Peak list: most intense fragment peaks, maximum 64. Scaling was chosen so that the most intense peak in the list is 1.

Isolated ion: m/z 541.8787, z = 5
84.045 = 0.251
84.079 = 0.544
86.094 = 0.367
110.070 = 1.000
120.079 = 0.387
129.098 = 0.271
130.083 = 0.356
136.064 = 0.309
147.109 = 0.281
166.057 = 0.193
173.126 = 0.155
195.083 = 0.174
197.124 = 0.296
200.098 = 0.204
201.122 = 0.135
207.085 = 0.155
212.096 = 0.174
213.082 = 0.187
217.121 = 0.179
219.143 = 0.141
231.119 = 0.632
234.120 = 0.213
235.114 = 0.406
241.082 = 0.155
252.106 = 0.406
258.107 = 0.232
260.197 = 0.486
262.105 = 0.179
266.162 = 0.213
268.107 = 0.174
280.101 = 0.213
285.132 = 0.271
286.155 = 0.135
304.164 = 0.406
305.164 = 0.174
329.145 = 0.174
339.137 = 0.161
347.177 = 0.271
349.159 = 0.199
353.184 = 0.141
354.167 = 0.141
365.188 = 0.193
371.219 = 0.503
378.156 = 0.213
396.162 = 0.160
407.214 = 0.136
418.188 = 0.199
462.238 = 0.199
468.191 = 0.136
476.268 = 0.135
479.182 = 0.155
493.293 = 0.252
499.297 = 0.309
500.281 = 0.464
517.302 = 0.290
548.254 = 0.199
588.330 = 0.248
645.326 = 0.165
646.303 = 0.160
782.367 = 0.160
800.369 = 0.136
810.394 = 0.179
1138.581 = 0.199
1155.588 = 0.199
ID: KHNLPHNSLNFVFHGGSGSSAQEIK [0.90]
PTMs: none; Chemical formula: C119H181N37O36; Theoretical neutral mass: 2704.3470 Da; Precursor error: +3.7 ppm; Matched intensity: 33%; Bonds covered: 6 of 24; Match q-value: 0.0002; Neutral mass: 2704.357 Da
Annotated peaks: 84.045 [imm(E-H2O)], 86.094 [imm(L/I)], 110.070 [imm(H)], 120.079 [imm(F)], 260.197 [y_2], 266.162 [b_2], 286.155 [y_5-NH3(2+)], 329.145 [AQE internal], 462.238 [SLNF internal], 476.268 [b_4-NH3], 493.293 [b_4], 499.297 [y_4-H2O], 500.281 [y_4-NH3], 517.302 [y_4], 588.330 [y_5], 1138.581 [b_10-NH3], 1155.588 [b_10]

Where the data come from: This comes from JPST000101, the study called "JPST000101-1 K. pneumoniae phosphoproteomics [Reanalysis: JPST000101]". Source organism: Klebsiella pneumoniae. Recorded for this sample: extract: phosphopeptide enrichment. The digest was prepared with trypsin. MS instrument: TripleTOF 5600.